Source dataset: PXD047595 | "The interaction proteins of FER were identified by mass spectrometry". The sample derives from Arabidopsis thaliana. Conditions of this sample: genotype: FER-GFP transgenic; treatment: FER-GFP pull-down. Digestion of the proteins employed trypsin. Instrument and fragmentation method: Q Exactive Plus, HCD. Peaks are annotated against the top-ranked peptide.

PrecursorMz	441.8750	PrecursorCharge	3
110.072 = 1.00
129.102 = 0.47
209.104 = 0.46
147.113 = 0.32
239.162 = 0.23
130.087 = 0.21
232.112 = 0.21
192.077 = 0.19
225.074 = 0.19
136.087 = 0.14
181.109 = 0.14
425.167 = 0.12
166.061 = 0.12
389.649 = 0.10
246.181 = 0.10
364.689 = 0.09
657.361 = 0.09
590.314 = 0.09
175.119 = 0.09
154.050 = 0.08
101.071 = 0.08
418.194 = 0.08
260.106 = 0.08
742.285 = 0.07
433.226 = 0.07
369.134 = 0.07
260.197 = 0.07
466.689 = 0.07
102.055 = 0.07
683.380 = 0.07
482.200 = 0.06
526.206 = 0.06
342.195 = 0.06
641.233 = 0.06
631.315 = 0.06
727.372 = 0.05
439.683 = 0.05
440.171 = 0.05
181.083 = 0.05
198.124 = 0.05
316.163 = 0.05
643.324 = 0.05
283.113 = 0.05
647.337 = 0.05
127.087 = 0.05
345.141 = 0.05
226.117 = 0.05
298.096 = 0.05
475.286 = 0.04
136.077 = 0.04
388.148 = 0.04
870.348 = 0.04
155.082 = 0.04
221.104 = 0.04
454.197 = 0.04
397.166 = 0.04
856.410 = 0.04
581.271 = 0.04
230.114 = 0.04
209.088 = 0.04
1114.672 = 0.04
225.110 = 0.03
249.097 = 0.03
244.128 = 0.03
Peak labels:
y1 +K 147.113
y2 +V 246.181
y4 +TQ 475.286
y5 +D 590.314
y6 +H 727.372
y7 +E 856.410
y10³⁺ +HC[+57.0215]V 418.194
b2 +AH 209.104
b3 +C[+57.0215] 369.134
b7²⁺ 425.167
y1-H2O 129.102
y1-NH3 130.087
b8-H2O²⁺ 466.689
a2 181.109
int(TQ) 230.114
int(C[+57.0215]V-CO) 232.112
int(C[+57.0215]V) 260.106
int(HC[+57.0215]) 298.096
int(DTQ) 345.141
int(HC[+57.0215]V) 397.166
int(HDTQ) 482.200
int(HC[+57.0215]VE) 526.206
imm(Q) 101.071
imm(E) 102.055
imm(H) 110.072
Interpretation: AHC[+57.0215]VEHDTQVK (0.99)
Mods: carbamidomethylation on C3
Error: -0.4 ppm
Bond coverage: 9 of 10
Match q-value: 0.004
Observed mass: 1322.603 Da
Peptide ends: one end was not made by the enzyme
Residues the ladder does not order: T8-Q9